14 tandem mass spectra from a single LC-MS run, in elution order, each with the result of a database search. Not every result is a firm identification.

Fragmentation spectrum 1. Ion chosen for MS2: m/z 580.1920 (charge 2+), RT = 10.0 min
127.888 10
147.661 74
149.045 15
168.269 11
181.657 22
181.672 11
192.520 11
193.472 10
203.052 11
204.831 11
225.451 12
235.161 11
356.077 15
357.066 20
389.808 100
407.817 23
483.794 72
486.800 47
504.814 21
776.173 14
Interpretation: no reliable match

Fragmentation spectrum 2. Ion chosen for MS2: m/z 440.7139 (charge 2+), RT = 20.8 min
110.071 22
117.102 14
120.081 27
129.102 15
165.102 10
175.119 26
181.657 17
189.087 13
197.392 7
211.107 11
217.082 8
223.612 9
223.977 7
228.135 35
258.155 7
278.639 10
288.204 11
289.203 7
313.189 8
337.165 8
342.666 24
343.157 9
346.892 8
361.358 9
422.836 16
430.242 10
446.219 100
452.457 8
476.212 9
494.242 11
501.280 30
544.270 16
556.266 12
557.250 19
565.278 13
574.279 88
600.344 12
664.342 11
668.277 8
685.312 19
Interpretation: DTVATAM(+15.99)R
Posterior probability: 0.80
Not ruled out: nothing close
Fragment annotation: 175.119 y1; 189.087 a2; 217.082 b2; 258.155 y2-CH4SO; 430.242 y4-CH4SO; 494.242 y4; 501.280 y5-CH4SO; 565.278 y5; 600.344 y6-CH4SO; 664.342 y6

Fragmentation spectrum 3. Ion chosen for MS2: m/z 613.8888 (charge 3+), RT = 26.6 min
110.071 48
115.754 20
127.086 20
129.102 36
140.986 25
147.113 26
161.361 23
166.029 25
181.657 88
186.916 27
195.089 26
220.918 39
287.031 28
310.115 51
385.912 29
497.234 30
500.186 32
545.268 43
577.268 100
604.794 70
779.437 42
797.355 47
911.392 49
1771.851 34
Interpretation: unknown

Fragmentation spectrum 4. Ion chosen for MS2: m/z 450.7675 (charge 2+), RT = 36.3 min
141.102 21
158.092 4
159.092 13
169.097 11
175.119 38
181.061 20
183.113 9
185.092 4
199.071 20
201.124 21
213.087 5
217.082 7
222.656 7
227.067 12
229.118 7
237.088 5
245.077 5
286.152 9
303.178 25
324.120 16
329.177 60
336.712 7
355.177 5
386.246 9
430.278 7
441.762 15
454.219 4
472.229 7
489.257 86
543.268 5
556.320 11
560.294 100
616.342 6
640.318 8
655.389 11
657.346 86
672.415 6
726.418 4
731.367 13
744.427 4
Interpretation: EVVELRR
Posterior probability: 0.30
Not ruled out: nothing close
Fragment annotation: 158.092 y1-NH3; 175.119 y1; 201.124 a2; 229.118 b2; 336.712 y5++; 386.246 y6++; 441.762 p-H2O++; 556.320 y4-NH3; 655.389 y5-NH3; 672.415 y5; 726.418 b6

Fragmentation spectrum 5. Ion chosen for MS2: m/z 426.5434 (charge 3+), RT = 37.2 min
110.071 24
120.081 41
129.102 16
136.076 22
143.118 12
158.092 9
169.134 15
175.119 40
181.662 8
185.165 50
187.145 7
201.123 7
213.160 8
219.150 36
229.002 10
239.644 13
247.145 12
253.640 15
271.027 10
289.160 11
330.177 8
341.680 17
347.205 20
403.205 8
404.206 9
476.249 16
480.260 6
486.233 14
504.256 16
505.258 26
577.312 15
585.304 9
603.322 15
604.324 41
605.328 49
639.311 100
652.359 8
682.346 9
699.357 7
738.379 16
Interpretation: no peptide assigned

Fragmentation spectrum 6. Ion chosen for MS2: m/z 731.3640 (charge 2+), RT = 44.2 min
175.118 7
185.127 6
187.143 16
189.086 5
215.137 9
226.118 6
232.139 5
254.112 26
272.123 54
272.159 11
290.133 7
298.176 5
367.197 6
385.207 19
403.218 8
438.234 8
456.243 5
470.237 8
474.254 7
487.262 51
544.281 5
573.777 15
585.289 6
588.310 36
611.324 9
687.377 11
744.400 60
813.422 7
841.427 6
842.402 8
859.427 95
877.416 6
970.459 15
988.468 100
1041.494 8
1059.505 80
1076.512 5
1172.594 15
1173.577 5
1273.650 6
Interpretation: no reliable match
Seems to contain ions of: STTLAENGVTPSAGR, charge 2, m/z 730.87; its peaks: 175.118 y1; 189.086 b2; 232.139 y2; 290.133 b3; 403.218 b4; 474.254 b5; 487.262 y5; 588.310 y6; 687.377 y7; 744.400 y8

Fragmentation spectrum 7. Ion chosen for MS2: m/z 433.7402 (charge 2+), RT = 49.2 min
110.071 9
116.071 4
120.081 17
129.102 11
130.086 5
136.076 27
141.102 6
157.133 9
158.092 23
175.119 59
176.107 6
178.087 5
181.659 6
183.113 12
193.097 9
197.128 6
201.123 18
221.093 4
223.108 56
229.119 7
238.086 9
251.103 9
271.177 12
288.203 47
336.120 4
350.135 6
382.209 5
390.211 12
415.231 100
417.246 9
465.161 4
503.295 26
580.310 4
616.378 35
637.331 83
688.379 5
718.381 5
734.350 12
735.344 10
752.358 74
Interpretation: SYLLSQR
Posterior probability: 0.70
Not ruled out: nothing close
Fragment annotation: 136.076 imm. Y; 158.092 y1-NH3; 175.119 y1; 223.108 a2; 251.103 b2; 390.211 y3; 503.295 y4; 616.378 y5
Likely co-fragmented peptide: IDGYEIR, charge 2, m/z 433.22; its peaks: 229.119 b2; 288.203 y2; 417.246 y3; 580.310 y4; 637.331 y5; 752.358 y6

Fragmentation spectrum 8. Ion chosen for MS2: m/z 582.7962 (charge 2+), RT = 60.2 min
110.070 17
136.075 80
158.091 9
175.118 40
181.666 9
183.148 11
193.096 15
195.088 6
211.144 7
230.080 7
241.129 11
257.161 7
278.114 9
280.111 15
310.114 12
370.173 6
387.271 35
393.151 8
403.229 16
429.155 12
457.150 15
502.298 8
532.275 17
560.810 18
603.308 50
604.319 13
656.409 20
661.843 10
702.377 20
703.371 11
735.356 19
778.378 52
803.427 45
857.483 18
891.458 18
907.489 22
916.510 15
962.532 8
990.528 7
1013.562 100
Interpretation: C(+57.02)FSNPALVTR
Posterior probability: 0.65
Not ruled out: nothing close
Fragment annotation: 158.091 y1-NH3; 175.118 y1; 280.111 a2; 656.409 y6; 857.483 y8
Likely co-fragmented peptide: GGYM(+15.99)DGHPLTVAEVER, charge 3, m/z 582.94; its peaks: 278.114 b3; 403.229 y3; 532.275 y4; 603.308 y5; 702.377 y6; 803.427 y7; 916.510 y8; 1013.562 y9

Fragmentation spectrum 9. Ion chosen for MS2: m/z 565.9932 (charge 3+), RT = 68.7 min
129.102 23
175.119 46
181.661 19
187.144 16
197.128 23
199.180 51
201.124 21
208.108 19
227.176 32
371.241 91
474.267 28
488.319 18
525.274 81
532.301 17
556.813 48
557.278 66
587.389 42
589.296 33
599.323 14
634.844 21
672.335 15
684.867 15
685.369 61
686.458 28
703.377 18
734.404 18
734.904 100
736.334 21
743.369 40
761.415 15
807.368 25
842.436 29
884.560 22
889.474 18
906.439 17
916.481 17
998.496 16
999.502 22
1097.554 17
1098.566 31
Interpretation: unknown

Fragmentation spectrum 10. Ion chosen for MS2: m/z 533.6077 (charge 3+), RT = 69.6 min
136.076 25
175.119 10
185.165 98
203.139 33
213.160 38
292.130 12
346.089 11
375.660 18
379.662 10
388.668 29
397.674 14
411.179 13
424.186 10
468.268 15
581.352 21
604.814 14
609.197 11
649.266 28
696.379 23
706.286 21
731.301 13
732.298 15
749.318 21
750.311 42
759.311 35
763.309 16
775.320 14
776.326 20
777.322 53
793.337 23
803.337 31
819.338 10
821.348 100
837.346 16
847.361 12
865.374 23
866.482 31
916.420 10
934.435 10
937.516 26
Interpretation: YQVPEDHEIEVLK
Posterior probability: 0.30
Not ruled out: nothing close
Fragment annotation: 136.076 imm. Y; 292.130 b2; 604.814 y10++
Likely co-fragmented peptide: TSDDDMAGLDLGHVR, charge 3, m/z 534.58; its peaks: 175.119 y1; 468.268 y4; 581.352 y5; 696.379 y6; 866.482 y8; 937.516 y9

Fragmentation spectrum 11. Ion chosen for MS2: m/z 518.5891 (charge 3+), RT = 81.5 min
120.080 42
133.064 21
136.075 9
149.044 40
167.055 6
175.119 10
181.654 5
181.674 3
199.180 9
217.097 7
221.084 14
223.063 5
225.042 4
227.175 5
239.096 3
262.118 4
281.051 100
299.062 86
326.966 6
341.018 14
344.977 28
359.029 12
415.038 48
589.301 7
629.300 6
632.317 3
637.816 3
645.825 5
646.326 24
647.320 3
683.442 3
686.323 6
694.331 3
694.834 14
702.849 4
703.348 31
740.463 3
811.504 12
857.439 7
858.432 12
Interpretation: no confident match

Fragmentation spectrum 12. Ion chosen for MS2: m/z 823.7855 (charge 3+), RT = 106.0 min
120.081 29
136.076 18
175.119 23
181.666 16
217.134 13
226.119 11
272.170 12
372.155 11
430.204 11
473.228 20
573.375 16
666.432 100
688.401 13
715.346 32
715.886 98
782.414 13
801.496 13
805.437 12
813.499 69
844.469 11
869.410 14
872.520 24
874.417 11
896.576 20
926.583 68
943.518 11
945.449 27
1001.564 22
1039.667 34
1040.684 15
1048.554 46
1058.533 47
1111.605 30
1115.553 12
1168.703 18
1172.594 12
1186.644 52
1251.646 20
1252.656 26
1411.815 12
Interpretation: unassigned
Seems to contain ions of: VIRDEM(+15.99)NAIGGQEILFPALLPR, charge 3, m/z 823.45; its peaks: 175.119 y1; 272.170 y2; 666.432 y6; 813.499 y7; 926.583 y8; 945.449 b8; 1039.667 y9; 1058.533 b9; 1115.553 b10; 1168.703 y10

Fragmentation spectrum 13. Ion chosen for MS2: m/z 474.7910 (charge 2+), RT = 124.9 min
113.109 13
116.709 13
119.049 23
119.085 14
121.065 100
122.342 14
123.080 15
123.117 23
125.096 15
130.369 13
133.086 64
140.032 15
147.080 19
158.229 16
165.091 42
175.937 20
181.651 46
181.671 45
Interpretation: no peptide assigned

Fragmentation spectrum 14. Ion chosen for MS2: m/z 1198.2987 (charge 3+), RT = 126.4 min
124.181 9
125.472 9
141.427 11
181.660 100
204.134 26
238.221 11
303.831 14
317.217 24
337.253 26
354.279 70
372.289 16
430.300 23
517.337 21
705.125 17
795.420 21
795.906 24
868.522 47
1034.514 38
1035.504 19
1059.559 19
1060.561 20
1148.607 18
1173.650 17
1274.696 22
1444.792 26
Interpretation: none found

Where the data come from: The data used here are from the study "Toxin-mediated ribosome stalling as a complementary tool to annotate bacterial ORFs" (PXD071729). Sample species: Mycobacterium tuberculosis H37Rv. Protease: trypsin. Run on Orbitrap Eclipse.